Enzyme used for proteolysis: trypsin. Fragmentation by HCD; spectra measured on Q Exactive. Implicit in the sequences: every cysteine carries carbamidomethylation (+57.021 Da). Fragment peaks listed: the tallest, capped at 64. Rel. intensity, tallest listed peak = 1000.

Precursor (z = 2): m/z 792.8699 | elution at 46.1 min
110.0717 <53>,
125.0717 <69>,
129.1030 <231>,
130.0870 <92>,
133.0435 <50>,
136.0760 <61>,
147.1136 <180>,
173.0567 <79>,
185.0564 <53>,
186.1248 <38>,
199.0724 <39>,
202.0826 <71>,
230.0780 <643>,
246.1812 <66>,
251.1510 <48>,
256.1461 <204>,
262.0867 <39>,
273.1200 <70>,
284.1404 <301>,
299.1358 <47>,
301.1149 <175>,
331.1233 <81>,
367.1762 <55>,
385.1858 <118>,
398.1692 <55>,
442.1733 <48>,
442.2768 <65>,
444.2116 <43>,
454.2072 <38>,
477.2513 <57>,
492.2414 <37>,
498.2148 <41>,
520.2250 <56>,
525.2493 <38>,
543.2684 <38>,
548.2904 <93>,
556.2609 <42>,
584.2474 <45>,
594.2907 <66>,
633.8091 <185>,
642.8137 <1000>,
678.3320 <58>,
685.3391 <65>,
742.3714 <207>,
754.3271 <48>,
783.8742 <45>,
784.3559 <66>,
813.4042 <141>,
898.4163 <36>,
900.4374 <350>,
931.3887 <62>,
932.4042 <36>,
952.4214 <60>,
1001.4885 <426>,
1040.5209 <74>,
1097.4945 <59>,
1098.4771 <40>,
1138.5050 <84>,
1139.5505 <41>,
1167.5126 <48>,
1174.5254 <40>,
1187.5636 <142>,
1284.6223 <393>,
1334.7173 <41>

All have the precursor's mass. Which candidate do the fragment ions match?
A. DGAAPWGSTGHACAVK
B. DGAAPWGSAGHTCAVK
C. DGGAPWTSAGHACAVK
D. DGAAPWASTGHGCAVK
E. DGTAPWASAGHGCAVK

Candidate C, DGGAPWTSAGHACAVK.

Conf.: 99%
Annotation: y1 = 147.1136, y2 = 246.1812, y4 = 477.2513, y5 = 548.2904, y6 = 685.3391, y7 = 742.3714, y8 = 813.4042, y9 = 900.4374, y10 = 1001.4885, y11 = 1187.5636, y11^2 = 594.2907, y12 = 1284.6223, y12^2 = 642.8137, y13^2 = 678.3320, b2 = 173.0567, b3 = 230.0780, b4 = 301.1149, b5 = 398.1692, b6 = 584.2474, y1-H2O = 129.1030, y1-NH3 = 130.0870, y10-H2O^2 = 492.2414, y12-H2O^2 = 633.8091, b8-H2O = 754.3271, a3 = 202.0826, a4 = 273.1200, parent-NH3^2 = 784.3559, int PW-CO = 256.1461, int PW = 284.1404, int PWT-H2O = 367.1762, int PWT = 385.1858, H immonium = 110.0717, C(cam) immonium = 133.0435